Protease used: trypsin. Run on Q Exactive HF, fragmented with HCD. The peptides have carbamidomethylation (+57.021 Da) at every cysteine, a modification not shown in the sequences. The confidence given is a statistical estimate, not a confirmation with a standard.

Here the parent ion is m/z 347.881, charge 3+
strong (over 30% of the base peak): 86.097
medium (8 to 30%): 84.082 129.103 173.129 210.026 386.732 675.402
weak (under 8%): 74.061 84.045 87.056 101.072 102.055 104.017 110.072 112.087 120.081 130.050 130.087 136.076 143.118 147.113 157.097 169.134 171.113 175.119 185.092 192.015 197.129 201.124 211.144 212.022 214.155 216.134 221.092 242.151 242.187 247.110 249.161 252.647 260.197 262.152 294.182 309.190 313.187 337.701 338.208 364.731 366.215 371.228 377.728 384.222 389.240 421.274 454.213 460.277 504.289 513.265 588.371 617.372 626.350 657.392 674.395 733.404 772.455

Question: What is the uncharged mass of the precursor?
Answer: 1040.621 Da, from (m/z − 1.00728) × 3.

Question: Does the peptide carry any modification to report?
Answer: No, none to report.

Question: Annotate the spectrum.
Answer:
147.11 y1 +K
74.06 y1++
260.20 y2 +L
389.24 y3 +E
460.28 y4 +A
588.37 y5 +K
675.40 y6 +S
338.21 y6++
772.46 y7 +P
386.73 y7++
171.11 b2 +LG
129.10 y1-H2O
130.09 y1-NH3
371.23 y3-H2O
657.39 y6-H2O
377.73 y7-H2O++
143.12 a2
242.19 a3
157.10 internal-GV
169.13 internal-VP-CO
185.09 internal-PS
197.13 internal-VP
216.13 internal-SK
313.19 internal-PSK
384.22 internal-PSKA
513.27 internal-PSKAE
626.35 internal-PSKAEL
84.05 Imm-E-H2O
84.08 Imm-K-NH3
86.10 Imm-L/I
102.06 Imm-E

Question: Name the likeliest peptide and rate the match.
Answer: LGVPSKAELK
Est. probability: 99%

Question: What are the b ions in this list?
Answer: b2.

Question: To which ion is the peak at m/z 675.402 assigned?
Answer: m/z 675.402 corresponds to y6, i.e. the last 6 residues (SKAELK), charge 1+.

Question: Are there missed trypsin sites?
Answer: The chain stayed uncut after K6, which makes 1.